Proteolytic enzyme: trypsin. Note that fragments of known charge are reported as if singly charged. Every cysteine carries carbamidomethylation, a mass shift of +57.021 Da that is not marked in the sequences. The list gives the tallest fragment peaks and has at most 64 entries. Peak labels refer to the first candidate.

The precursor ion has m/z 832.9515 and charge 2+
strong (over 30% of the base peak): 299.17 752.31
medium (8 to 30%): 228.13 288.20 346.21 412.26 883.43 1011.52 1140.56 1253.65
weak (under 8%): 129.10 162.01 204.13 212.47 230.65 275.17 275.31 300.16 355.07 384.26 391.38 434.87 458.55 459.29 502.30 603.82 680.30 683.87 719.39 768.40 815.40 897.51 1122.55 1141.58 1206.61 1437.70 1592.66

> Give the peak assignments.
204.13 y2 +GK; 275.17 y3 +A; 346.21 y4 +A; 459.29 y5 +I; 768.40 y8 +DGH; 883.43 y9 +N(+0.98); 1011.52 y10 +K; 1140.56 y11 +E; 1253.65 y12 +I; 683.87 y13^2 +I; 719.39 y14^2 +A; 228.13 b2 +LN; 299.17 b3 +A; 412.26 b4 +I; 897.51 b8; 1206.61 b11 +DGH; 603.82 b11^2; 129.10 y1-18; 1122.55 y11-18; 384.26 a4

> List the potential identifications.
LNAIIEKN(+0.98)DGHIAAGK, probability 0.99

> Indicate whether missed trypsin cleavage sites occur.
1 missed: after K7.